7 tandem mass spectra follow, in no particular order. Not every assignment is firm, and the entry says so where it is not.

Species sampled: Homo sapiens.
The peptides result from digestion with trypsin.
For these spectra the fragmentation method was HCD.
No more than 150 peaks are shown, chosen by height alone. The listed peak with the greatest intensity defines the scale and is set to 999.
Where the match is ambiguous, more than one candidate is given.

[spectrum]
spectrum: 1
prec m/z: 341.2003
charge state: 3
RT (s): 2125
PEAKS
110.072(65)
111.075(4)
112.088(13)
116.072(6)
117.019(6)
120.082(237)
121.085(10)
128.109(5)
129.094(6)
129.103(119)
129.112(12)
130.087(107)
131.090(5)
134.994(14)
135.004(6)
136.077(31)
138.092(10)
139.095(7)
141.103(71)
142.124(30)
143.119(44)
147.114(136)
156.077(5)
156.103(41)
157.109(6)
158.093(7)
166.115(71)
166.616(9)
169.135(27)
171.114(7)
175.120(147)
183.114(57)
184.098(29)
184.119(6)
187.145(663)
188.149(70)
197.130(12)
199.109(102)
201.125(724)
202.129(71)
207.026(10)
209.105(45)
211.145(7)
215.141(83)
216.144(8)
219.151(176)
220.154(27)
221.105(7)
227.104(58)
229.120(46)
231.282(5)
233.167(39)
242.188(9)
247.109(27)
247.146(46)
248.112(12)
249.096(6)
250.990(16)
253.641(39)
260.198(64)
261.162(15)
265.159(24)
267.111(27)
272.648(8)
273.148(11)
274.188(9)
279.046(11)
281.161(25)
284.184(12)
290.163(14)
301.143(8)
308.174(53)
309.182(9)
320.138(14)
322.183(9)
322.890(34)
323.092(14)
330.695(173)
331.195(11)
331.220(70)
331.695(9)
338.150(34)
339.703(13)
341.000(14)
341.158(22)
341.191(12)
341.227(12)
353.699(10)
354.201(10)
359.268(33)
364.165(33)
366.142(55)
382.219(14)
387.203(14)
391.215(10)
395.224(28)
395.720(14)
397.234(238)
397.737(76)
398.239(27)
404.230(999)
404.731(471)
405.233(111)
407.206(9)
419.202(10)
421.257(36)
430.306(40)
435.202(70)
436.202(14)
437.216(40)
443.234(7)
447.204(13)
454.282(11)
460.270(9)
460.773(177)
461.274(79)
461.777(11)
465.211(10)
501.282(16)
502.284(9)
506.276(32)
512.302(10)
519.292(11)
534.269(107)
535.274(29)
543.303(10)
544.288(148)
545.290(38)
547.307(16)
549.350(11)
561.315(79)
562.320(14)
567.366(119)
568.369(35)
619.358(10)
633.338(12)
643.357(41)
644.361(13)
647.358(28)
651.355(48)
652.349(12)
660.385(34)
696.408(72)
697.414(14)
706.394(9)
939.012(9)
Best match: TLFVTERR
Probability: 99%
Close rivals: none close
Calculated mass: 1020.5716 Da
Observed mass: 1020.579 Da
Interpreted peaks:
- y6^2, 404.230
- int VT, 201.125
- a2, 187.145
- y6^2 M+1, 404.731
- imm. F, 120.082
- y7^2, 460.773
- int FV-CO, 219.151
- y5^2, 330.695
- y4-NH3, 544.288
- y1, 175.120
- y6^2 M+2, 405.233
- b2, 215.141
- y7^2 M+1, 461.274
- y4, 561.315
- y2^2, 166.115
- int VT M+1, 202.129
- a2 M+1, 188.149
- y2, 331.220
- int VT-H2O, 183.114
- int FV, 247.146
- y5-NH3, 643.357
- int LF-CO, 233.167
- y4-NH3 M+1, 545.290
- y5, 660.385
- y6-H2O^2, 395.224
- int FV-CO M+1, 220.154
- y4^2, 281.161
- int LF, 261.162
- y6-NH3^2, 395.720
- int TER, 387.203
- y4 M+1, 562.320
- y5-NH3 M+1, 644.361
- imm. R-NH3, 112.088
- b2-H2O, 197.130
- y7^2 M+2, 461.777
- y5^2 M+1, 331.195
- imm. F M+1, 121.085
- y4-H2O, 543.303
- y3, 460.270
- y2^2 M+1, 166.616
- y5-NH3^2, 322.183
- y5^2 M+2, 331.695
- b2 M+1, 216.144
- y4-NH3^2, 272.648
- y1-NH3, 158.093
- int VT-H2O M+1, 184.119
- y1-H2O, 157.109

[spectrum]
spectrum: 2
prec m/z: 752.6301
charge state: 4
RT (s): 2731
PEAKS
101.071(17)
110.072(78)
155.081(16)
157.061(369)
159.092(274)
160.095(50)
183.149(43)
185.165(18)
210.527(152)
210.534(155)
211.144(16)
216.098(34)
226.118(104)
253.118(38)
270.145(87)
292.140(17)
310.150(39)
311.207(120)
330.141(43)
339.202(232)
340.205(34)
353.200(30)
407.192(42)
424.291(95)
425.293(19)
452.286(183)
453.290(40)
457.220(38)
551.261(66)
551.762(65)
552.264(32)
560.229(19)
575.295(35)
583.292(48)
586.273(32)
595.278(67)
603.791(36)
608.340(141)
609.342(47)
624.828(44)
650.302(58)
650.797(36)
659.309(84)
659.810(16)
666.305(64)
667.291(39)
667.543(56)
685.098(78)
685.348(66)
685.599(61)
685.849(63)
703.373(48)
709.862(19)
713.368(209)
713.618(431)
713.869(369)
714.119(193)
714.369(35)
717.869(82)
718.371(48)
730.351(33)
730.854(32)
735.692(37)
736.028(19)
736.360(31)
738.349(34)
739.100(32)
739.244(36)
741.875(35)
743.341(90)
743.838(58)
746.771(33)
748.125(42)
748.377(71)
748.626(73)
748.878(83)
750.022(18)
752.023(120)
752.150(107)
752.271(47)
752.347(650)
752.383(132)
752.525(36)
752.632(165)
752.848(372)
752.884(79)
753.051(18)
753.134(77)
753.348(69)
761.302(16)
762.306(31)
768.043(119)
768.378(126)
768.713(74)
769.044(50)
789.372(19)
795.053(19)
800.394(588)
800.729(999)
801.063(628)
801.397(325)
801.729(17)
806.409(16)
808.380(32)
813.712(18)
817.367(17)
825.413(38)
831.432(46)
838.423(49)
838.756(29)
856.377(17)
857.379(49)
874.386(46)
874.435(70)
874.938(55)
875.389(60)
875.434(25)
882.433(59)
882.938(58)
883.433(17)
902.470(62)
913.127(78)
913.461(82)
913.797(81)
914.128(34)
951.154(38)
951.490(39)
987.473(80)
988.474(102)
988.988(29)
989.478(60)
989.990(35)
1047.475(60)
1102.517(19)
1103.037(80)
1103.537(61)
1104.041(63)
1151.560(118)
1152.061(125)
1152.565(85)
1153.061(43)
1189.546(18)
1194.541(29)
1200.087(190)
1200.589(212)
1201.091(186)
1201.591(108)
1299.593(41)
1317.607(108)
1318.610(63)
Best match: [Acetyl]-DLPGAIPPPMSAAHQLQAMHAQSAELQR
Probability: 90%
Close rivals: none close
Calculated mass: 3006.4804 Da
Observed mass: 3006.491 Da
Interpreted peaks:
- y22^3 M+1, 800.729
- y22^3 M+2, 801.063
- y22^3, 800.394
- y27^4 M+1, 713.618
- y27^4 M+2, 713.869
- y22^3 M+3, 801.397
- int LPGA, 339.202
- y22^2 M+1, 1200.589
- y27^4, 713.368
- y27^4 M+3, 714.119
- y22^2, 1200.087
- y22^2 M+2, 1201.091
- y21^3 M+1, 768.378
- y21^2 M+1, 1152.061
- y21^3, 768.043
- y21^2, 1151.560
- y22^2 M+3, 1201.591
- int PGA, 226.118
- y21^2 M+2, 1152.565
- parent-H2O^4 M+3, 748.878
- y26^3 M+1, 913.461
- y26^3 M+2, 913.797
- y20^2, 1103.037
- y26^3, 913.127
- imm. H, 110.072
- y26^4, 685.098
- y21^3 M+2, 768.713
- parent-H2O^4 M+2, 748.626
- parent-H2O^4 M+1, 748.377
- y15^2, 874.435
- y26^4 M+1, 685.348
- y20^2 M+2, 1104.041
- y26^4 M+3, 685.849
- y8, 902.470
- y20^2 M+1, 1103.537
- y26^4 M+2, 685.599
- y15^2 M+1, 874.938
- y21^3 M+3, 769.044
- y6, 703.373
- y15^3, 583.292
- y7, 831.432
- y21^2 M+3, 1153.061
- b4-H2O, 407.192
- parent-H2O^4, 748.125
- b2-H2O, 253.118
- y20^3, 735.692
- y13^2, 741.875
- y26^3 M+3, 914.128
- int LPGA M+1, 340.205
- y20^3 M+2, 736.360
- y15^2 M+2, 875.434
- y20^3 M+1, 736.028
- imm. Q, 101.071

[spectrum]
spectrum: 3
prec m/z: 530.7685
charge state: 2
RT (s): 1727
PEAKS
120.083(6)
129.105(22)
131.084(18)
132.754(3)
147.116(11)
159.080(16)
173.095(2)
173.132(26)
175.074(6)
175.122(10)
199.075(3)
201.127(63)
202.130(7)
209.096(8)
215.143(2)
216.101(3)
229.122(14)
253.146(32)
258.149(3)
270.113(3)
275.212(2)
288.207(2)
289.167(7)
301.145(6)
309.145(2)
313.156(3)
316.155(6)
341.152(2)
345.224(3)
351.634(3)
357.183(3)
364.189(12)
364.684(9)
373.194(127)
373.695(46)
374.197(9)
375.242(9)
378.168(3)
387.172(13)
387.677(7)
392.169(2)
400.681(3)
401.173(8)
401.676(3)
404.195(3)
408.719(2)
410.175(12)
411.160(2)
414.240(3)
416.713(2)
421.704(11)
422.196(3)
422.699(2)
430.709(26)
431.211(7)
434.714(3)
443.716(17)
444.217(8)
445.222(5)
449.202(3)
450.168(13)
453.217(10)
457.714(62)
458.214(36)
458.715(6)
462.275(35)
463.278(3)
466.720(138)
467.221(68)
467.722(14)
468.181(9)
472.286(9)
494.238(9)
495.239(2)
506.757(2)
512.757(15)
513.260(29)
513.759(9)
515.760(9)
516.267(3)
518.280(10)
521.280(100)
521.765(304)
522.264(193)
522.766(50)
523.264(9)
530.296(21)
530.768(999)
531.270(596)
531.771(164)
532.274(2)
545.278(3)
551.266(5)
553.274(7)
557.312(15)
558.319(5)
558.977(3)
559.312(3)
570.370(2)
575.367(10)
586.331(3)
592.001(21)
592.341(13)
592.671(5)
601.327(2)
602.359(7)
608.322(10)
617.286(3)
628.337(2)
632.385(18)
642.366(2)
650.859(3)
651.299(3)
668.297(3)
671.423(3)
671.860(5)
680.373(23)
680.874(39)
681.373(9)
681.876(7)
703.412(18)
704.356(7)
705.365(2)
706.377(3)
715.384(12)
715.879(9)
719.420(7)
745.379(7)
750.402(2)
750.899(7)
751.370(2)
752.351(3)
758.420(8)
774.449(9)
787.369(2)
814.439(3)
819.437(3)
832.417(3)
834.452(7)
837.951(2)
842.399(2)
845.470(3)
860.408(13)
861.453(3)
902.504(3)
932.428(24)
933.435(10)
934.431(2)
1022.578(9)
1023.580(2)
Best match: Q[Deamidated]PDSGISSIR
Probability: 60%
Close rivals: QPDSGISSIR selected as M+1 (prob. 30%)
Deamidation and a 13C precursor both add about 1 Da.
Observed mass: 1059.522 Da
Interpreted peaks (top candidate):
- parent^2, 530.768
- parent^2 M+1, 531.270
- parent-H2O^2, 521.765
- parent-H2O^2 M+1, 522.264
- parent^2 M+2, 531.771
- parent-H2O^2 M+2, 522.766
- y4, 462.275
- y1, 175.122
- y3, 375.242
- parent-H2O^2 M+3, 523.264
- b5-H2O, 468.181
- b2-H2O, 209.096
- y4 M+1, 463.278
- b7-H2O, 668.297
- parent^2 M+3, 532.274
- y2, 288.207
- y8-H2O^2, 408.719

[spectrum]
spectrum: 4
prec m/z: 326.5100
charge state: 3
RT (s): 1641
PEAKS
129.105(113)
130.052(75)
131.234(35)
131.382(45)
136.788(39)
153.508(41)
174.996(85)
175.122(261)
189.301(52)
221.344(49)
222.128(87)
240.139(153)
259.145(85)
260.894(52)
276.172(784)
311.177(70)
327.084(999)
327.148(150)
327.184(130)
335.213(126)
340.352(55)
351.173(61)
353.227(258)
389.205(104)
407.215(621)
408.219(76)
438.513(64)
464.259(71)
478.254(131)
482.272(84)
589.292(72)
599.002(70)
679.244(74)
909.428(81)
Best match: Q[Deamidated]KLEAMTR
Probability: 40%
Close rivals: QKLEAMTR selected as M+1 (prob. 10%); EEKLAMTR (prob. 5%); something unlisted (prob. 45%)
Observed mass: 976.508 Da
Interpreted peaks (top candidate):
- y1, 175.122
- b2-H2O, 240.139

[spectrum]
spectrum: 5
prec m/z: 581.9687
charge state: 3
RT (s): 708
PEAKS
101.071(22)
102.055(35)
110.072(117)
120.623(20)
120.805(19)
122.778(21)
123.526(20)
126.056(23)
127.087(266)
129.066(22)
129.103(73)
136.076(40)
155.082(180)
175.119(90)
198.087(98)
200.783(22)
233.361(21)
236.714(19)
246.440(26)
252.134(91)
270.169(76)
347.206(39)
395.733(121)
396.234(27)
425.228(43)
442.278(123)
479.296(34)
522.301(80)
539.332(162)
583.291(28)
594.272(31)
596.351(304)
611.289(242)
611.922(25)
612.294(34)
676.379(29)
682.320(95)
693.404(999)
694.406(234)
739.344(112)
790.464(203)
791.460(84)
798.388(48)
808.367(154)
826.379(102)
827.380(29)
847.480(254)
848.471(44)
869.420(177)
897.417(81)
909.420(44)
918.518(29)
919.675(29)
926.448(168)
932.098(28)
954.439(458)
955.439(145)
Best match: RGPNGEAGSAGPPGPPGLR
Probability: 99%
Close rivals: none close
Calculated mass: 1742.8812 Da
Observed mass: 1742.884 Da
Interpreted peaks:
- y7, 693.404
- b11, 954.439
- y6, 596.351
- int GP-CO, 127.087
- y9, 847.480
- b6, 611.289
- y7 M+1, 694.406
- y8, 790.464
- int GP, 155.082
- a10, 869.420
- a11, 926.448
- y5, 539.332
- b9-H2O, 808.367
- b11 M+1, 955.439
- y4, 442.278
- y8^2, 395.733
- b8, 739.344
- b9, 826.379
- b7, 682.320
- int GPP, 252.134
- y1, 175.119
- y8 M+1, 791.460
- b10, 897.417
- y5-NH3, 522.301
- y5^2, 270.169
- a9, 798.388
- b4, 425.228
- y7^2, 347.206
- imm. E, 102.055
- b6 M+1, 612.294
- b9 M+1, 827.380
- y10, 918.518
- y7-NH3, 676.379
- a6, 583.291
- y8^2 M+1, 396.234
- int AG, 129.066
- int AG-CO, 101.071

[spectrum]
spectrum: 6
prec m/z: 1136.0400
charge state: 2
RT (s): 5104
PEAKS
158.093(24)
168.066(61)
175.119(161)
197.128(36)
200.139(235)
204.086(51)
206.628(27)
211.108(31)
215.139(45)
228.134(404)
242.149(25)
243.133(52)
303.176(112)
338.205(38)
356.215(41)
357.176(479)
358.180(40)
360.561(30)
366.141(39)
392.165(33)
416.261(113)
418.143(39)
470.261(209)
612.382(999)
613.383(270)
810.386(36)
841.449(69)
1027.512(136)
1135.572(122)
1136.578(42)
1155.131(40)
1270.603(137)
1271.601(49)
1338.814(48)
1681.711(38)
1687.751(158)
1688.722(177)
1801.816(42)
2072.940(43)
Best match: NIELIC[Carbamidomethyl]QENEGENDPVLQR selected as M+1
Probability: 80%
Close rivals: NIELIC[Carbamidomethyl]Q[Deamidated]ENEGENDPVLQR (prob. 10%)
Deamidation and a 13C precursor both add about 1 Da.
Observed mass: 2270.065 Da (M+1 peak)
Interpreted peaks (top candidate):
- y5, 612.382
- b3, 357.176
- b2, 228.134
- y5 M+1, 613.383
- a2, 200.139
- b4, 470.261
- y1, 175.119
- y11, 1270.603
- y9, 1027.512
- y3, 416.261
- y2, 303.176
- y7, 841.449
- int IE, 243.133
- y11 M+1, 1271.601
- int IE-CO, 215.139
- int IEL, 356.215
- b3 M+1, 358.180
- int IEL-H2O, 338.205
- int PV, 197.128
- b2-NH3, 211.108
- int LQ, 242.149
- y1-NH3, 158.093

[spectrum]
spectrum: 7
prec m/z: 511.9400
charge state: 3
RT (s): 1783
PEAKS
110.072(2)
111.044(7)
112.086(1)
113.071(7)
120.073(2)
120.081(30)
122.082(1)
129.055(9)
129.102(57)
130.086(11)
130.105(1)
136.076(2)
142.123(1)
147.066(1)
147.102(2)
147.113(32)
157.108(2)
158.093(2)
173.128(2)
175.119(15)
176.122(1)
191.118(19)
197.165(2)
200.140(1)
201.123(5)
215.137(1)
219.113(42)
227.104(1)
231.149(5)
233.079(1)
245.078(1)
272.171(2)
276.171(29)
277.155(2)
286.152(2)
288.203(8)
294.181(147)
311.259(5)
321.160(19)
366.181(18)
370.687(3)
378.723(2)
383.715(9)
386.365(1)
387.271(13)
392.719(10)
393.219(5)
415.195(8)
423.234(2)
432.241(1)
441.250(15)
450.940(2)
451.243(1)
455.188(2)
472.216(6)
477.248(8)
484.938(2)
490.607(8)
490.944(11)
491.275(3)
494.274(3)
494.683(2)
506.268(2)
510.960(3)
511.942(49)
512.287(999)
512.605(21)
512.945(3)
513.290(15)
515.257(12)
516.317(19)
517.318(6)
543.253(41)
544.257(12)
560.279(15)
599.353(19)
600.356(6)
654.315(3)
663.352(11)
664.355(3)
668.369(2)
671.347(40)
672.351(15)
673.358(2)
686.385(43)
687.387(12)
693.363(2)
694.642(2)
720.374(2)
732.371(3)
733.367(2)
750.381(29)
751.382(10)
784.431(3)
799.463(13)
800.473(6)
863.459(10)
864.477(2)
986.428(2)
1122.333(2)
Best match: REEGAKLSM[Oxidation]EVLR
Probability: 99%
Close rivals: none close
Calculated mass: 1532.7981 Da
Observed mass: 1532.798 Da
Interpreted peaks:
- parent^3, 511.942
- y6-CH4SO, 686.385
- b5, 543.253
- b6, 671.347
- y6, 750.381
- y4, 516.317
- y5-CH4SO, 599.353
- y1, 175.119
- b6 M+1, 672.351
- y3, 387.271
- y7-CH4SO, 799.463
- y6-CH4SO M+1, 687.387
- a5, 515.257
- b5 M+1, 544.257
- y5, 663.352
- parent-CH4SO^3 M+1, 490.944
- y7, 863.459
- b7^2, 392.719
- y6 M+1, 751.382
- b7-H2O^2, 383.715
- parent-CH4SO^3, 490.607
- y2, 288.203
- b3, 415.195
- y7-CH4SO M+1, 800.473
- b4, 472.216
- y4 M+1, 517.318
- y5-CH4SO M+1, 600.356
- b7^2 M+1, 393.219
- y6-H2O, 732.371
- b7, 784.431
- y5 M+1, 664.355
- b6-NH3, 654.315
- parent-CH4SO^3 M+2, 491.275
- parent-NH3^3, 506.268
- b2, 286.152
- y1-NH3, 158.093
- b4-NH3, 455.188
- b6 M+2, 673.358
- y1-H2O, 157.108
- y7-H2O^2, 423.234
- y7^2, 432.241
- y1 M+1, 176.122
- imm. R-NH3, 112.086